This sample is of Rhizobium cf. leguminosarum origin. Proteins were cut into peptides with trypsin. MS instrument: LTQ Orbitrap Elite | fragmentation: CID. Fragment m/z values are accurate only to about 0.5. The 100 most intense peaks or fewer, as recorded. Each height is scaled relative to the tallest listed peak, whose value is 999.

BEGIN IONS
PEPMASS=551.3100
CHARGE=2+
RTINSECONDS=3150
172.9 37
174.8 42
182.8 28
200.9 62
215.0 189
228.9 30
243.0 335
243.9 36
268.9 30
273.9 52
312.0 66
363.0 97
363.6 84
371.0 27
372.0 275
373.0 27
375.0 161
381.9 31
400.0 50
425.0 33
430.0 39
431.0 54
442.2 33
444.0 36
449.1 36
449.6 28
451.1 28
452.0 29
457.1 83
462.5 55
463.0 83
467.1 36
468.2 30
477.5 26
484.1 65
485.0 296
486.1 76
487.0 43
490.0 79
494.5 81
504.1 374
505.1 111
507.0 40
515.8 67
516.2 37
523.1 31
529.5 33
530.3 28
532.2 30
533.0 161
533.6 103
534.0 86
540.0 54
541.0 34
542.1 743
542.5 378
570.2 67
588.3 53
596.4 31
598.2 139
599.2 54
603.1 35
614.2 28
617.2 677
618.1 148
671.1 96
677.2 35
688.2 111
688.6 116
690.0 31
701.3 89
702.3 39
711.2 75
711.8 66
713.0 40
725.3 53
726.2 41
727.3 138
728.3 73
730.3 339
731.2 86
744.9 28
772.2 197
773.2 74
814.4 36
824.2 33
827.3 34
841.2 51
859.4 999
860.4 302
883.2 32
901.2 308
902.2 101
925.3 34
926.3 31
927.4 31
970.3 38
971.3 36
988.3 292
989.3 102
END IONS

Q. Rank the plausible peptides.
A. IEEILETVR
Assignment confidence: 0.99

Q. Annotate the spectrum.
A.
y(3) +TVR: 375.0
y(4) +E: 504.1
y(5) +L: 617.2
y(6) +I: 730.3
y(7) +E: 859.4
y(8) +E: 988.3
y(8)++: 494.5
b(2) +IE: 243.0
b(3) +E: 372.0
b(4) +I: 485.0
b(5) +L: 598.2
b(6) +E: 727.3
b(8) +TV: 927.4
b(4)-H2O: 467.1
a(2): 215.0
a(4): 457.1
a(5): 570.2
parent-H2O++: 542.1
b(3) isotope: 373.0
y(4) isotope: 505.1
y(5) isotope: 618.1
b(6) isotope: 728.3
y(6) isotope: 731.2
y(7) isotope: 860.4
y(8) isotope: 989.3

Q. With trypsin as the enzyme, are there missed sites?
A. No, none.